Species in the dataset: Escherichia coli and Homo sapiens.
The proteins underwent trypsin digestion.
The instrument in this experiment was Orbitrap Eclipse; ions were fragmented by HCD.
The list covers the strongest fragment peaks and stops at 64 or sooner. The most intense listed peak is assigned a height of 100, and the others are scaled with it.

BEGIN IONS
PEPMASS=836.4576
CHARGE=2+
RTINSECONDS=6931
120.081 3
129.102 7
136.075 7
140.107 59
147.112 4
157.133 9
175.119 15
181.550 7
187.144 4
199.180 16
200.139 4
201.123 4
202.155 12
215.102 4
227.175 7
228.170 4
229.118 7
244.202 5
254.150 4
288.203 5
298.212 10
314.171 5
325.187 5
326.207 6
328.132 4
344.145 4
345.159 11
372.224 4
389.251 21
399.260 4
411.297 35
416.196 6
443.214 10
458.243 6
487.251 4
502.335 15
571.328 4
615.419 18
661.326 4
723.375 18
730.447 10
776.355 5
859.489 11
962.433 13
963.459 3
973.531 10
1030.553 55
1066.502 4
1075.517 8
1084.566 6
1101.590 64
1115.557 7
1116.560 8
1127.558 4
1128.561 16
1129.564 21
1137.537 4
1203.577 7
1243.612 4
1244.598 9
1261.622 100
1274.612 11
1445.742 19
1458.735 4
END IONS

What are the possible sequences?
ILK(prop)C(cam)AGNEDIITLR 90%

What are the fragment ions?
175.12 -> y1, 199.18 -> a2, 201.12 -> int DI-CO, 227.18 -> b2, 229.12 -> int DI, 288.20 -> y2, 298.21 -> int LK(prop), 345.16 -> int K(prop)C(cam), 372.22 -> y3-NH3, 389.25 -> y3, 411.30 -> b3, 416.20 -> int K(prop)C(cam)A, 458.24 -> int LK(prop)C(cam), 502.34 -> y4, 571.33 -> b4, 615.42 -> y5, 723.38 -> y12^2, 730.45 -> y6, 859.49 -> y7, 973.53 -> y8, 1030.55 -> y9, 1084.57 -> y10-NH3, 1101.59 -> y10, 1243.61 -> y11-H2O, 1244.60 -> y11-NH3, 1261.62 -> y11, 1445.74 -> y12

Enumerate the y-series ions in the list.
y1, y2, y3, y4, y5, y6, y7, y8, y9, y10, y11 and y12.

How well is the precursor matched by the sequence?
The m/z should be 836.4585 in theory, so the error is -1.1 ppm.

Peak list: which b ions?
b2, b3 and b4.